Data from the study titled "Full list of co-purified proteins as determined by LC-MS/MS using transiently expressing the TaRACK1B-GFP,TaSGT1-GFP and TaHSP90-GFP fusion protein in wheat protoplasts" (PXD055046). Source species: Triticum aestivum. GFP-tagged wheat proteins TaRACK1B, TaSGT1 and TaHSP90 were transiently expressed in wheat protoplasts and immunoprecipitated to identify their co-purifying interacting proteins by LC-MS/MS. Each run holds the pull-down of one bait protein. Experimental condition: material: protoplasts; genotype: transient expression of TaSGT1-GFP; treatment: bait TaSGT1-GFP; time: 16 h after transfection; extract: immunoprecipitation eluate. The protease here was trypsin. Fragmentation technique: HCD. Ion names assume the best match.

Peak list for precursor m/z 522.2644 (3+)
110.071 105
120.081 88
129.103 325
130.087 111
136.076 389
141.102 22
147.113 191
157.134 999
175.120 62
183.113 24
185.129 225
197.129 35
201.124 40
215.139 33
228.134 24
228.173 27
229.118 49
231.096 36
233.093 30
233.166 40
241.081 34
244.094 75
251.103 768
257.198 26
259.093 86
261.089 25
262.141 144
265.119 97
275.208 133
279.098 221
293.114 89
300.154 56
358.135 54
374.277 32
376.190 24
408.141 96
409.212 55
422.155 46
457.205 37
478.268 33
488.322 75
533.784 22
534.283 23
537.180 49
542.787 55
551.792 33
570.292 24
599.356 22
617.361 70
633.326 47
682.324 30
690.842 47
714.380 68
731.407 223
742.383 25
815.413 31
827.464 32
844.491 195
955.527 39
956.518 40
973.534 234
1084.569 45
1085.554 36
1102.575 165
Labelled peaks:
* 129.103 = y1-H2O
* 130.087 = y1-NH3
* 136.076 = Y immonium
* 147.113 = y1
* 157.134 = a2
* 185.129 = b2
* 201.124 = internal LD-CO
* 228.134 = internal LN
* 228.173 = internal VK
* 229.118 = internal LD
* 231.096 = internal EE-CO
* 241.081 = internal EE-H2O
* 244.094 = internal NE
* 251.103 = internal DY-CO
* 257.198 = y2-H2O
* 259.093 = internal EE
* 265.119 = internal YE-CO
* 275.208 = y2
* 279.098 = internal DY
* 293.114 = internal YE
* 300.154 = b3
* 358.135 = internal NEN
* 374.277 = y3
* 408.141 = internal DYE
* 422.155 = internal YEE
* 457.205 = internal NENV
* 478.268 = y8-H2O^2+
* 488.322 = y4
* 537.180 = internal DYEE
* 542.787 = y9-H2O^2+
* 551.792 = y9^2+
* 599.356 = y5-H2O
* 617.361 = y5
* 633.326 = y10^2+
* 682.324 = y11-NH3^2+
* 690.842 = y11^2+
* 714.380 = y6-NH3
* 731.407 = y6
* 827.464 = y7-NH3
* 844.491 = y7
* 955.527 = y8-H2O
* 973.534 = y8
* 1084.569 = y9-H2O
* 1085.554 = y9-NH3
* 1102.575 = y9
Candidate: ALDYEELNENVKK [firm, 99%]
Modifications: none | Formula: C68H109N17O25 | Monoisotopic mass: 1563.7781 Da | Residues the ladder does not order: A1-L2